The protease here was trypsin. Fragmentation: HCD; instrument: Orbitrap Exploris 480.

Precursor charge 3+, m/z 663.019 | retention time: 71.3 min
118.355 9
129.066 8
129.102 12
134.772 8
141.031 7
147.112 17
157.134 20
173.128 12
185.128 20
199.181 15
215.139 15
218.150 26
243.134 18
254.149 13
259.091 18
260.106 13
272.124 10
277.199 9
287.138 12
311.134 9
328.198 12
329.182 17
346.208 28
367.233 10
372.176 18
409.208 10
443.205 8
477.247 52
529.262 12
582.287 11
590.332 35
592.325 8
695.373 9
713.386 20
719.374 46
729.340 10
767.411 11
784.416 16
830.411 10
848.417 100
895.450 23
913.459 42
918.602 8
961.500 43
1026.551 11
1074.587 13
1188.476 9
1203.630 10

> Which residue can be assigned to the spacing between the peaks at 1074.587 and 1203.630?
The separation is 129.043, consistent with glutamate (E) at residue mass 129.043.

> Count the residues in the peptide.
Length: 18 residues.

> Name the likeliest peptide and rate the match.
IATVEQAAELIEELMQAK
Posterior probability: 99%
Next best: none

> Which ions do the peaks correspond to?
y1-H2O (129.10); y1 (147.11); a2 (157.13); b2 (185.13); int. EL-CO (215.14); y2 (218.15); int. EL (243.13); int. EE (259.09); int. MQ (260.11); int. AAE (272.12); y3-H2O (328.20); y3-NH3 (329.18); y3 (346.21); b4-H2O (367.23); int. IEE (372.18); y4 (477.25); y5 (590.33); b7-H2O (695.37); b7 (713.39); y6 (719.37); b8 (784.42); y7-H2O (830.41); y7 (848.42); b9-H2O (895.45); b9 (913.46); y8 (961.50); b10 (1026.55); y9 (1074.59); y10 (1203.63)

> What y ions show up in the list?
y1, y2, y3, y4, y5, y6, y7, y8, y9 and y10.

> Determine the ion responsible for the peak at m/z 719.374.
That's y6 at m/z 719.374, in other words the last 6 residues (ELMQAK), charge 1+.